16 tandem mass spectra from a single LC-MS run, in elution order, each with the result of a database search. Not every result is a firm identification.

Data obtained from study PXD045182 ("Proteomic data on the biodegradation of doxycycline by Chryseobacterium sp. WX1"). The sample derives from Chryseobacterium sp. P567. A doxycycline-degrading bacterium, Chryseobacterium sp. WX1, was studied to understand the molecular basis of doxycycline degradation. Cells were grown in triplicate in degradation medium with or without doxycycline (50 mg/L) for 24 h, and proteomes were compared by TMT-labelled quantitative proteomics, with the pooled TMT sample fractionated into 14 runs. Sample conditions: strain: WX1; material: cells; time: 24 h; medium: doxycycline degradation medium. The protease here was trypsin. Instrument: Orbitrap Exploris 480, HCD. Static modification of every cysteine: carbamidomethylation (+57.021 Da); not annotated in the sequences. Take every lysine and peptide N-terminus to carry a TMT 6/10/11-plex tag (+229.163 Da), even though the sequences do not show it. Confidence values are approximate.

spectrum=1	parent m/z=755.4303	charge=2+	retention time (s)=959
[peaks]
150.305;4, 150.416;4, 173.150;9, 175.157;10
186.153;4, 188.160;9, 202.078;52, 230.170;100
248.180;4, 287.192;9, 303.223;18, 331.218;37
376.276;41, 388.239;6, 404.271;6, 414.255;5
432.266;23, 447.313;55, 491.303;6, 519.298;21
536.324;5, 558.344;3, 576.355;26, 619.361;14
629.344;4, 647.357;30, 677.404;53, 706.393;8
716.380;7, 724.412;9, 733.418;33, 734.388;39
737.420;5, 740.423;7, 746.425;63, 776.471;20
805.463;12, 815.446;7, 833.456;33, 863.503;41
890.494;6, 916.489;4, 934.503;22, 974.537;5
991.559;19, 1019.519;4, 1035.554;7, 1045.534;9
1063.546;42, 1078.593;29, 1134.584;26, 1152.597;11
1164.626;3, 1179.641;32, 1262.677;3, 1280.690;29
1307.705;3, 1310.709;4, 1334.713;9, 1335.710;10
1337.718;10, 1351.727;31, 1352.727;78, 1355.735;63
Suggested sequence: TTSQSVTEAK
How sure: 99%
Modifications: only the fixed ones
Formula: C58[13C]8H114N14[15N]2O23
Calculated monoisotopic mass: 1508.8452 Da
Mass error: +0.6 ppm
Peak annotations: whole tag at 230.170 | a1 at 303.223 | b1 at 331.218 | y1 at 376.276 | a2 at 404.271 | b2-H2O at 414.255 | b2 at 432.266 | y2 at 447.313 | a3 at 491.303 | b3 at 519.298 | y3-H2O at 558.344 | y3 at 576.355 | a4 at 619.361 | b4-H2O at 629.344 | b4 at 647.357 | y4 at 677.404 | a5 at 706.393 | b5-H2O at 716.380 | b5 at 734.388 | parent-H2O^2 at 746.425 | y5 at 776.471 | a6 at 805.463 | b6-H2O at 815.446 | b6 at 833.456 | y6 at 863.503 | b7-H2O at 916.489 | b7 at 934.503 | y7-NH3 at 974.537 | y7 at 991.559 | a8 at 1035.554 | b8-H2O at 1045.534 | b8 at 1063.546 | y8 at 1078.593 | b9 at 1134.584 | y9 at 1179.641

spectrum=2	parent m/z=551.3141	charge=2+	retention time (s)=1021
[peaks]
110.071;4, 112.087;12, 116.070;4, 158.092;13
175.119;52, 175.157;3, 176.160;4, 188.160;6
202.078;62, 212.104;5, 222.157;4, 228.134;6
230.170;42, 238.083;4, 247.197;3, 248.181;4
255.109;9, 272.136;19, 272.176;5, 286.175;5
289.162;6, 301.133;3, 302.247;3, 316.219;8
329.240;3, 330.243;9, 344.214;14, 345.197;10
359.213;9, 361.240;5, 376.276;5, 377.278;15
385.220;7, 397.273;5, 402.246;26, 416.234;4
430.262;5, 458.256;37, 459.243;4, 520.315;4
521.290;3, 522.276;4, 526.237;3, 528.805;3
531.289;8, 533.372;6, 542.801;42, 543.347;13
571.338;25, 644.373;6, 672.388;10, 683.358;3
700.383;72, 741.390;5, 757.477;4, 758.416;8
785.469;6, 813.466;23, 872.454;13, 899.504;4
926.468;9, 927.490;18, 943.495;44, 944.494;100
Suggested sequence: NNIELNR
How sure: 95%
Modifications: only the fixed ones
Formula: C43[13C]4H81N14[15N]O15
Calculated monoisotopic mass: 1100.6141 Da
Mass error: -0.4 ppm
Peak annotations: immonium R-NH3 at 112.087 | y1-NH3 at 158.092 | y1 at 175.119 | internal-NI at 228.134 | whole tag at 230.170 | y2-NH3 at 272.136 | y2 at 289.162 | a1 at 316.219 | b1 at 344.214 | y3-NH3 at 385.220 | y3 at 402.246 | a2 at 430.262 | b2 at 458.256 | y4 at 531.289 | parent-NH3^2 at 542.801 | a3 at 543.347 | b3 at 571.338 | y5 at 644.373 | a4 at 672.388 | b4-NH3 at 683.358 | b4 at 700.383 | y6-NH3 at 741.390 | y6 at 758.416 | a5 at 785.469 | b5 at 813.466

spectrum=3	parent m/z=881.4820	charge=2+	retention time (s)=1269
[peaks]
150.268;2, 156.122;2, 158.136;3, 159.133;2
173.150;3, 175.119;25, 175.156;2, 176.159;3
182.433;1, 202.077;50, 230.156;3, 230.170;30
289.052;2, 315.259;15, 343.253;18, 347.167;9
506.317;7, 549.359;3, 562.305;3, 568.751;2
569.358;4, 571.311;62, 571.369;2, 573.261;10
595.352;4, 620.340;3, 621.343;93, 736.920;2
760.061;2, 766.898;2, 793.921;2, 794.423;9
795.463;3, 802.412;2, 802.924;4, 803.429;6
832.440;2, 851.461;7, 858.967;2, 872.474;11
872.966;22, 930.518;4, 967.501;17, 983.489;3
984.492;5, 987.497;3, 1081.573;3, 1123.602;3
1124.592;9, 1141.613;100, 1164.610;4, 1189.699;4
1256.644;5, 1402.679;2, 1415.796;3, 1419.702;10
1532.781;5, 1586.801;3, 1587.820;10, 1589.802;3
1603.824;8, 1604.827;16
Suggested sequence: IYDPNKPEGDR
How sure: 95%
Modifications: only the fixed ones
Formula: C72[13C]8H126N18[15N]2O24
Calculated monoisotopic mass: 1760.9463 Da
Mass error: +1.8 ppm
Peak annotations: y1 at 175.119 | whole tag at 230.170 | a1 at 315.259 | b1 at 343.253 | y3 at 347.167 | b2 at 506.317 | y8-H2O^2 at 562.305 | internal-PNK at 569.358 | y8^2 at 571.311 | y5 at 573.261 | b6^2 at 595.352 | b3 at 621.343 | b10^2 at 794.423 | b5 at 832.440 | parent-H2O^2 at 872.474 | parent-NH3^2 at 872.966 | y6 at 930.518 | y8-H2O at 1123.602 | y8-NH3 at 1124.592 | y8 at 1141.613 | b6 at 1189.699 | y9 at 1256.644 | y10-NH3 at 1402.679 | b8 at 1415.796 | y10 at 1419.702

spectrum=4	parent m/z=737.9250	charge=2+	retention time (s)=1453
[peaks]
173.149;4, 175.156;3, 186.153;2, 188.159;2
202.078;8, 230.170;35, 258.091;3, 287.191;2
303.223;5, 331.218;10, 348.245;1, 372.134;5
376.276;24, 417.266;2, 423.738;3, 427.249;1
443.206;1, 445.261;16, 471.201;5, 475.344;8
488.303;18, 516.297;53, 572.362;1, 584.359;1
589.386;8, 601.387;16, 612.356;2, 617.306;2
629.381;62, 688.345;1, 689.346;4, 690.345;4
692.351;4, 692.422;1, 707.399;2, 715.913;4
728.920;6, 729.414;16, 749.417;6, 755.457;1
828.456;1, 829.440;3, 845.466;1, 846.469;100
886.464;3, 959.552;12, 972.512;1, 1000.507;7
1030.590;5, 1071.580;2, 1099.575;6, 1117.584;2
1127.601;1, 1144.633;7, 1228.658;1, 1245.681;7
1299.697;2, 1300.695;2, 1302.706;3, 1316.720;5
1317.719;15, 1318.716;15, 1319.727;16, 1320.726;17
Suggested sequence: TNALPCNVK
How sure: 99%
Modifications: only the fixed ones
Formula: C58[13C]8H113N15[15N]2O18S
Calculated monoisotopic mass: 1473.8379 Da
Mass error: -1.7 ppm
Peak annotations: whole tag at 230.170 | internal-PC at 258.091 | a1 at 303.223 | b1 at 331.218 | internal-PCN at 372.134 | y1 at 376.276 | a2 at 417.266 | y5^2 at 423.738 | b2-H2O at 427.249 | b2 at 445.261 | internal-PCNV at 471.201 | y2 at 475.344 | a3 at 488.303 | b3 at 516.297 | y3-NH3 at 572.362 | y3 at 589.386 | a4 at 601.387 | b4-NH3 at 612.356 | b4 at 629.381 | parent-H2O^2 at 728.920 | parent-NH3^2 at 729.414 | y4 at 749.417 | y5-NH3 at 829.440 | y5 at 846.469 | b6 at 886.464 | y6 at 959.552 | a7 at 972.512 | b7 at 1000.507 | y7 at 1030.590 | a8 at 1071.580 | b8 at 1099.575 | y8-NH3 at 1127.601 | y8 at 1144.633

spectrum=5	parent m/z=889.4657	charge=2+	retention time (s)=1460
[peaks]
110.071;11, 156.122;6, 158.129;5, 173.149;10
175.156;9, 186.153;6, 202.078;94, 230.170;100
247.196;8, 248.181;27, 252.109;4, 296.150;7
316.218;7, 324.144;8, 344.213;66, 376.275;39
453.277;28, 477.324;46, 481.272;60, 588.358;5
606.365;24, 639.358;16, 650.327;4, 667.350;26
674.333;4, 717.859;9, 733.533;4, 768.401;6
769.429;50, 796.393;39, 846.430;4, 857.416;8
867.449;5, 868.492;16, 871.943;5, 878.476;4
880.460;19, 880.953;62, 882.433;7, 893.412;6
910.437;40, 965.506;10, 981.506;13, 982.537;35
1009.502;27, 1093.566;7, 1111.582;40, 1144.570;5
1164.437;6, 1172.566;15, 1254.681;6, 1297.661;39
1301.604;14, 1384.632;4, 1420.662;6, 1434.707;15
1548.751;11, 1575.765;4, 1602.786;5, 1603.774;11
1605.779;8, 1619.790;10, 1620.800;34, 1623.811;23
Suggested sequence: NHWENVYETK
How sure: 99%
Modifications: only the fixed ones
Formula: C75[13C]8H122N18[15N]2O23
Calculated monoisotopic mass: 1776.9201 Da
Mass error: -1.8 ppm
Peak annotations: immonium H at 110.071 | whole tag at 230.170 | internal-HW-CO at 296.150 | a1 at 316.218 | internal-HW at 324.144 | b1 at 344.213 | y1 at 376.275 | a2 at 453.277 | y2 at 477.324 | b2 at 481.272 | y3-H2O at 588.358 | y3 at 606.365 | a3 at 639.358 | b3-NH3 at 650.327 | b3 at 667.350 | y9^2 at 717.859 | a4 at 768.401 | y4 at 769.429 | b4 at 796.393 | y5 at 868.492 | parent-H2O^2 at 880.460 | parent-NH3^2 at 880.953 | b5-NH3 at 893.412 | b5 at 910.437 | y6-NH3 at 965.506 | a6 at 981.506 | y6 at 982.537 | b6 at 1009.502 | y7-H2O at 1093.566 | y7 at 1111.582 | a7 at 1144.570 | b7 at 1172.566 | y8 at 1297.661 | b8 at 1301.604 | y9 at 1434.707

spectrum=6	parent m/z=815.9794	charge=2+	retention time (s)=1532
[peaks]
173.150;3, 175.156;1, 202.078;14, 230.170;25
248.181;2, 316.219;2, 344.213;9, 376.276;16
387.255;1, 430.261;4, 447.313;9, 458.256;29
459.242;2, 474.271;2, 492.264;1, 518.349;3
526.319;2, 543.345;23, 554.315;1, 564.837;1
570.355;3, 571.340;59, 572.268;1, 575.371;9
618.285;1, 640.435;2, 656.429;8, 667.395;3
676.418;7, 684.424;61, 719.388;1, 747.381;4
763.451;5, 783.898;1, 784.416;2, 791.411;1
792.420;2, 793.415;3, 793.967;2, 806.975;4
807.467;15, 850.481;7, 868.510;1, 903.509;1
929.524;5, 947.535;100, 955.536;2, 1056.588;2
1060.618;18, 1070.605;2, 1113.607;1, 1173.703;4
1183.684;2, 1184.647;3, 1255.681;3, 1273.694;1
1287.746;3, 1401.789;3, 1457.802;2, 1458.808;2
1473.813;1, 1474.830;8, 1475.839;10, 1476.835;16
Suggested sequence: no peptide assigned

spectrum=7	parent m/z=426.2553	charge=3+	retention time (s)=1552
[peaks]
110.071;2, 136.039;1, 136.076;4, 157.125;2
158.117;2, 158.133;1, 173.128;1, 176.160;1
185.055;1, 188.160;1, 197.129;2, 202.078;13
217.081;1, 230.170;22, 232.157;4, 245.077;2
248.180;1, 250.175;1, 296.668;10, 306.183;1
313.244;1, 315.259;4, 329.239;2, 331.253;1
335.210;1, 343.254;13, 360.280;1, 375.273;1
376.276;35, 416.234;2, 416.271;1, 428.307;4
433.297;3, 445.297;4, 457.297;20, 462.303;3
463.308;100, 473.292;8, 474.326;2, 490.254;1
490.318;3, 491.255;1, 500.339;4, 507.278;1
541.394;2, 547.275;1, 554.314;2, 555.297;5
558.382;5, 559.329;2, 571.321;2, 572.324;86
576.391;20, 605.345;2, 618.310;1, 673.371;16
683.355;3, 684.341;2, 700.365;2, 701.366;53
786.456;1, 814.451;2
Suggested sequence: LNDELSK
How sure: 90%
Modifications: only the fixed ones
Formula: C50[13C]8H99N11[15N]2O18
Calculated monoisotopic mass: 1275.7440 Da
Mass error: +0.0 ppm
Peak annotations: internal-DE-CO at 217.081 | whole tag at 230.170 | y2^2 at 232.157 | internal-DE at 245.077 | a1 at 315.259 | b1 at 343.254 | y1 at 376.276 | y2-H2O at 445.297 | b2 at 457.297 | y2 at 463.308 | b3-H2O at 554.314 | b3-NH3 at 555.297 | y3-H2O at 558.382 | b3 at 572.324 | y3 at 576.391 | a4 at 673.371 | b4-H2O at 683.355 | b4-NH3 at 684.341 | b4 at 701.366 | a5 at 786.456 | b5 at 814.451

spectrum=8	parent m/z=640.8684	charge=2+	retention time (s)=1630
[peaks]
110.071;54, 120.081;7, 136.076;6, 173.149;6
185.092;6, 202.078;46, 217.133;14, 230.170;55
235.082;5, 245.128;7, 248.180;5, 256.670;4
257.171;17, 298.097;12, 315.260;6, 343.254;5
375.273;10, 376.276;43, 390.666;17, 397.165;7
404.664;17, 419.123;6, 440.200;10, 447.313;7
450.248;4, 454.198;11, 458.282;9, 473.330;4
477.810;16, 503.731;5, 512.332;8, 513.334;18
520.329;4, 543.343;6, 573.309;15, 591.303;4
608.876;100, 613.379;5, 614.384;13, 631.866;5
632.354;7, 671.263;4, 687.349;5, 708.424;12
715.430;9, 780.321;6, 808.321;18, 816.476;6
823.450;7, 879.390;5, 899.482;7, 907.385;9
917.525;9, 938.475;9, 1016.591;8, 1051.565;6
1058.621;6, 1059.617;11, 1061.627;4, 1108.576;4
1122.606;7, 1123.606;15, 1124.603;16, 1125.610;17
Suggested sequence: IDDNFAK
How sure: 90%
Modifications: only the fixed ones
Formula: C52[13C]8H95N11[15N]2O17
Calculated monoisotopic mass: 1279.7178 Da
Mass error: +3.5 ppm
Peak annotations: immonium F at 120.081 | whole tag at 230.170 | a1 at 315.260 | b1 at 343.254 | y1 at 376.276 | y2 at 447.313 | b2 at 458.282 | b3 at 573.309 | parent-H2O^2 at 631.866 | parent-NH3^2 at 632.354 | b4 at 687.349 | y4 at 708.424 | y5 at 823.450 | y6 at 938.475

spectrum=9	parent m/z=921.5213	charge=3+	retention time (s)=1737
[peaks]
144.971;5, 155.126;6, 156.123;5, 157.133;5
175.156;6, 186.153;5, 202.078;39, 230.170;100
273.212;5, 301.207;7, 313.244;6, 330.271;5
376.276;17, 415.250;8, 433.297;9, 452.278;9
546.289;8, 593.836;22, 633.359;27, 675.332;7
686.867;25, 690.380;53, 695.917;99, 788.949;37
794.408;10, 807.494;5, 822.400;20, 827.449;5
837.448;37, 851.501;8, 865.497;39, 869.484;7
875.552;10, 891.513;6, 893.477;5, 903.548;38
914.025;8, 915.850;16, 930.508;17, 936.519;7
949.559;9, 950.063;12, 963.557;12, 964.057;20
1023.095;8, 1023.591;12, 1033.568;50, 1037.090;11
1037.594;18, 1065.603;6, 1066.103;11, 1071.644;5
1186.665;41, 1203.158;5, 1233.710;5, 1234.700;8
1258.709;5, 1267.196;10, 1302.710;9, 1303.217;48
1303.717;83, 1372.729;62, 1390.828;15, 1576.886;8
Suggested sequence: GQMKPADADKPVFGPCK
How sure: 99%
Modifications: only the fixed ones
Formula: C112[13C]16H208N26[15N]4O32S2
Calculated monoisotopic mass: 2761.5431 Da
Mass error: -0.4 ppm
Peak annotations: whole tag at 230.170 | y1 at 376.276 | b2 at 415.250 | b4^2 at 452.278 | b3 at 546.289 | b7^2 at 593.836 | y3 at 633.359 | b9^2 at 686.867 | y4 at 690.380 | y8^2 at 695.917 | y10^2 at 788.949 | internal-PADADK at 827.449 | y5 at 837.448 | b10^2 at 865.497 | a4 at 875.552 | b4 at 903.548 | b11^2 at 914.025 | parent-NH3^3 at 915.850 | y13^2 at 930.508 | y6 at 936.519 | b12^2 at 963.557 | b12^2 13C at 964.057 | y7 at 1033.568 | b13^2 at 1037.090 | b13^2 13C at 1037.594 | b14^2 at 1065.603 | b14^2 13C at 1066.103 | b6 at 1071.644 | b7 at 1186.665 | b9 at 1372.729 | y8 at 1390.828 | y10 at 1576.886

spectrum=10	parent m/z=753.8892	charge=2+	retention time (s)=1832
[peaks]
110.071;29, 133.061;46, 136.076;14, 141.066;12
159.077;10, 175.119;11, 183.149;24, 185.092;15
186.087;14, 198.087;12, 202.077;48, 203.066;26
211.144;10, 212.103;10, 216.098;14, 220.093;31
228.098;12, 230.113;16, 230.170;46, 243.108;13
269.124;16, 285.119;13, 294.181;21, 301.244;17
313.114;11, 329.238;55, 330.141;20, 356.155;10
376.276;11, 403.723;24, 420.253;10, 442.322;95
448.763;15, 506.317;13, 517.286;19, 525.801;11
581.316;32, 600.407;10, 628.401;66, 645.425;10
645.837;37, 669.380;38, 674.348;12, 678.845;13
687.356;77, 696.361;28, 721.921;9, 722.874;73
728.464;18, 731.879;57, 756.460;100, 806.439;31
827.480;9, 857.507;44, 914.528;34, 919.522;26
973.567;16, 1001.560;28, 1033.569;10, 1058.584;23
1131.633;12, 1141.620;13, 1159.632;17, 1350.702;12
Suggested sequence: not identified

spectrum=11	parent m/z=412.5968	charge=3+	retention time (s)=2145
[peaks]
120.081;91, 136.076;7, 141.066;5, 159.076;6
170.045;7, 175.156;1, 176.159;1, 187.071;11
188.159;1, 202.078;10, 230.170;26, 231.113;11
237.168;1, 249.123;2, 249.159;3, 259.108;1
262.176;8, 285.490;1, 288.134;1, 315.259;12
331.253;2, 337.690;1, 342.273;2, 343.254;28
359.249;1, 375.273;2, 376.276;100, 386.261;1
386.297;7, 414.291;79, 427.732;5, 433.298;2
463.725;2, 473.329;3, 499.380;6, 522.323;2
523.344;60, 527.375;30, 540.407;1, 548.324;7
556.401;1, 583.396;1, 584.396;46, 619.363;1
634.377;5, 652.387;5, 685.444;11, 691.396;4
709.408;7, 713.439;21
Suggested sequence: IALGEFK
How sure: 90%
Modifications: only the fixed ones
Formula: C53[13C]8H100N10[15N]2O14
Calculated monoisotopic mass: 1234.7691 Da
Mass error: -0.4 ppm
Peak annotations: immonium F at 120.081 | internal-GE-CO at 159.076 | internal-GE at 187.071 | whole tag at 230.170 | y2^2 at 262.176 | a1 at 315.259 | b1 at 343.254 | y1-NH3 at 359.249 | y1 at 376.276 | a2 at 386.297 | b2 at 414.291 | a3 at 499.380 | y2 at 523.344 | b3 at 527.375 | a4 at 556.401 | b4 at 584.396 | y3-H2O at 634.377 | y3 at 652.387 | a5 at 685.444 | y4-H2O at 691.396 | y4 at 709.408 | b5 at 713.439

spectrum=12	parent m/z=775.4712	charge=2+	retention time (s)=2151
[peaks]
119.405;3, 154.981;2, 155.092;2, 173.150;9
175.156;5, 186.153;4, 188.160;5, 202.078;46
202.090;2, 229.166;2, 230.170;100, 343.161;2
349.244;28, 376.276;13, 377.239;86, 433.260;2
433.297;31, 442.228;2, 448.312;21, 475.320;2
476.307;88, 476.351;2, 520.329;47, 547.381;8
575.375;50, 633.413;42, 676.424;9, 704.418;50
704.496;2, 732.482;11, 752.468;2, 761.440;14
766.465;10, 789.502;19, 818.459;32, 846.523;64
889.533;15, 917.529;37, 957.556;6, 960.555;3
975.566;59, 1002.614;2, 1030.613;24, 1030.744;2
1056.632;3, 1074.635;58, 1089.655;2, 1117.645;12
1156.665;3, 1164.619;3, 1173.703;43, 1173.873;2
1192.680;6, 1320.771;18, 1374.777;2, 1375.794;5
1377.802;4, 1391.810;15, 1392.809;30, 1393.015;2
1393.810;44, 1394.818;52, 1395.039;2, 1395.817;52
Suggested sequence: FVVEGGVLSGK
How sure: 99%
Modifications: only the fixed ones
Formula: C66[13C]8H122N14[15N]2O19
Calculated monoisotopic mass: 1548.9281 Da
Mass error: -0.2 ppm
Peak annotations: whole tag at 230.170 | internal-VEGG at 343.161 | a1 at 349.244 | y1 at 376.276 | b1 at 377.239 | y2 at 433.297 | a2 at 448.312 | b2 at 476.307 | y3 at 520.329 | a3 at 547.381 | b3 at 575.375 | y4 at 633.413 | a4 at 676.424 | b4 at 704.418 | y5 at 732.482 | b5 at 761.440 | parent-H2O^2 at 766.465 | y6 at 789.502 | b6 at 818.459 | y7 at 846.523 | a7 at 889.533 | b7 at 917.529 | y8-H2O at 957.556 | y8 at 975.566 | a8 at 1002.614 | b8 at 1030.613 | y9-H2O at 1056.632 | y9 at 1074.635 | a9 at 1089.655 | b9 at 1117.645 | b10-H2O at 1156.665 | y10 at 1173.703

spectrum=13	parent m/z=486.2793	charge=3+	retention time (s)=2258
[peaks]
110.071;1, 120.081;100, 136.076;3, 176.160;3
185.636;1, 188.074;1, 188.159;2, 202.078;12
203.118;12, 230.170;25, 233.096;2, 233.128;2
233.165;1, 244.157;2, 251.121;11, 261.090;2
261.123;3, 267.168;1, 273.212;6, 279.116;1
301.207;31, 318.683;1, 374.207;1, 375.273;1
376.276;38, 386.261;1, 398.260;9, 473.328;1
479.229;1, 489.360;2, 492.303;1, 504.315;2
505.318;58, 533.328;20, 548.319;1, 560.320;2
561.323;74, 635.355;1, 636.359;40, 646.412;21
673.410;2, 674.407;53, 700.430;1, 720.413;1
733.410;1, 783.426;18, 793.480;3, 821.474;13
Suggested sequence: APYIFMEK
How sure: 95%
Modifications: only the fixed ones
Formula: C64[13C]8H111N11[15N]2O16S
Calculated monoisotopic mass: 1455.8202 Da
Mass error: -2.8 ppm
Peak annotations: immonium F at 120.081 | immonium Y at 136.076 | whole tag at 230.170 | internal-ME-CO at 233.096 | internal-PY-CO at 233.128 | y2-H2O^2 at 244.157 | internal-FM-CO at 251.121 | internal-ME at 261.090 | internal-PY at 261.123 | a1 at 273.212 | internal-FM at 279.116 | b1 at 301.207 | y3^2 at 318.683 | internal-PYI at 374.207 | y1 at 376.276 | b2 at 398.260 | y2 at 505.318 | a3 at 533.328 | b3 at 561.323 | y3 at 636.359 | a4 at 646.412 | b4 at 674.407 | y4 at 783.426 | a5 at 793.480 | b5 at 821.474

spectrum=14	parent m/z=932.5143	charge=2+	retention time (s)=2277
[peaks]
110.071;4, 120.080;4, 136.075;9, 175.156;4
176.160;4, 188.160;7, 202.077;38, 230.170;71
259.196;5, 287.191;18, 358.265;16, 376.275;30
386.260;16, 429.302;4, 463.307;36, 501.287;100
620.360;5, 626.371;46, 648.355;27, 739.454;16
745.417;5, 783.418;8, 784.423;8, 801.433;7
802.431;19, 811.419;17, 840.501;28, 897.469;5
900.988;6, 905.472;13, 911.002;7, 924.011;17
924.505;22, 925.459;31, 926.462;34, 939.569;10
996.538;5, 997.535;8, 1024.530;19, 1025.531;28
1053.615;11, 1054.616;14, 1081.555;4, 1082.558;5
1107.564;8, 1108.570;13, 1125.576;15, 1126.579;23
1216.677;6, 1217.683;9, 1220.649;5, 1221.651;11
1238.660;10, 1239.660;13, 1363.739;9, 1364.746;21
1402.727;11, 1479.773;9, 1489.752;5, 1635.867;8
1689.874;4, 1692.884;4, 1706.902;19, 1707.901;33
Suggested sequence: GVDFYNVTIYSK
How sure: 99%
Modifications: only the fixed ones
Formula: C82[13C]8H136N16[15N]2O24
Calculated monoisotopic mass: 1863.0184 Da
Mass error: -2.3 ppm
Peak annotations: immonium F at 120.080 | immonium Y at 136.075 | whole tag at 230.170 | a1 at 259.196 | b1 at 287.191 | a2 at 358.265 | y1 at 376.275 | b2 at 386.260 | y2 at 463.307 | b3 at 501.287 | a4 at 620.360 | y3 at 626.371 | b4 at 648.355 | y4 at 739.454 | a5 at 783.418 | b5 at 811.419 | y5 at 840.501 | a6 at 897.469 | b6 at 925.459 | b6 13C at 926.462 | y6 at 939.569 | a7 at 996.538 | b7 at 1024.530 | y7 at 1053.615 | y7 13C at 1054.616 | b8-H2O at 1107.564 | b8 at 1125.576 | y8 at 1216.677 | y8 13C at 1217.683 | b9-H2O at 1220.649 | b9 at 1238.660 | b9 13C at 1239.660 | y9 at 1363.739

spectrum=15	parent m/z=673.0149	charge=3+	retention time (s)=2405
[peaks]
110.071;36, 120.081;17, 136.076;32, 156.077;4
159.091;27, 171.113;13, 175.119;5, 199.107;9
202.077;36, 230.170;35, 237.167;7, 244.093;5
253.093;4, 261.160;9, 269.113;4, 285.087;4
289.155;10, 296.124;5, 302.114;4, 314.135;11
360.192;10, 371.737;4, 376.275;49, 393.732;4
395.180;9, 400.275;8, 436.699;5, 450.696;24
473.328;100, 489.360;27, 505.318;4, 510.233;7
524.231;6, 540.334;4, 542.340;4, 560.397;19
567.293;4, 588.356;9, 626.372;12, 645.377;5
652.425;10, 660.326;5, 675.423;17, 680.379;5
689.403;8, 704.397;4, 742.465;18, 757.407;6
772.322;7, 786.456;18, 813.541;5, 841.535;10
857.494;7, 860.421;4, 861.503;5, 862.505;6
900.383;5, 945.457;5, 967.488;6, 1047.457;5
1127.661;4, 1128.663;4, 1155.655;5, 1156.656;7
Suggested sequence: unknown

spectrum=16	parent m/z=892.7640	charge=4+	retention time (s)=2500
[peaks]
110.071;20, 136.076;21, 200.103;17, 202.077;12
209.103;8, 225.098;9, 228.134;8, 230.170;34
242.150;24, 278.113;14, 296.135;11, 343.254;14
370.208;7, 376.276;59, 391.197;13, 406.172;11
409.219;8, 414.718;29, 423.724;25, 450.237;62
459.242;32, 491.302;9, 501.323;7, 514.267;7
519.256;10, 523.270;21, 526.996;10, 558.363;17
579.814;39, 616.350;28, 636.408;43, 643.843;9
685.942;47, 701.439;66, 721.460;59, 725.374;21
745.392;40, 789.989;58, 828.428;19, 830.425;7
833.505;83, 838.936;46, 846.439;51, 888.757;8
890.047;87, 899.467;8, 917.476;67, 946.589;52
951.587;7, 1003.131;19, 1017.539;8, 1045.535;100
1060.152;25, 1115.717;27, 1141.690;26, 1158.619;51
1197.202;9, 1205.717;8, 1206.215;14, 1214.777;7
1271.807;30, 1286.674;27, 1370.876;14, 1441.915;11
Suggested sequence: ISADETAQLQYNLIISHAVGVGKPIDK
How sure: 99%
Modifications: only the fixed ones
Formula: C152[13C]12H270N37[15N]3O47
Calculated monoisotopic mass: 3567.0281 Da
Mass error: -0.3 ppm
Peak annotations: immonium H at 110.071 | immonium Y at 136.076 | internal-AQ at 200.103 | internal-HA at 209.103 | internal-SH at 225.098 | internal-NL at 228.134 | whole tag at 230.170 | internal-QL at 242.150 | internal-YN at 278.113 | internal-SHA at 296.135 | b1 at 343.254 | internal-QLQ at 370.208 | y1 at 376.276 | internal-YNL at 391.197 | internal-QYN at 406.172 | internal-ISHA at 409.219 | y2 at 491.302 | b3 at 501.323 | internal-LQYN at 519.256 | y11^3 at 526.996 | y6^2 at 558.363 | b4 at 616.350 | y8^2 at 636.408 | y9^2 at 685.942 | y4 at 701.439 | y10^2 at 721.460 | b5 at 745.392 | y11^2 at 789.989 | b6-H2O at 828.428 | y12^2 at 833.505 | b6 at 846.439 | y13^2 at 890.047 | b7-H2O at 899.467 | b7 at 917.476 | y14^2 at 946.589 | y15^2 at 1003.131 | a8 at 1017.539 | b8 at 1045.535 | y16^2 at 1060.152 | y6 at 1115.717 | y17^2 at 1141.690 | b9 at 1158.619 | y18-NH3^2 at 1197.202 | y18^2 at 1205.717 | y18^2 13C at 1206.215 | y7 at 1214.777 | y8 at 1271.807 | b10 at 1286.674 | y9 at 1370.876 | y10 at 1441.915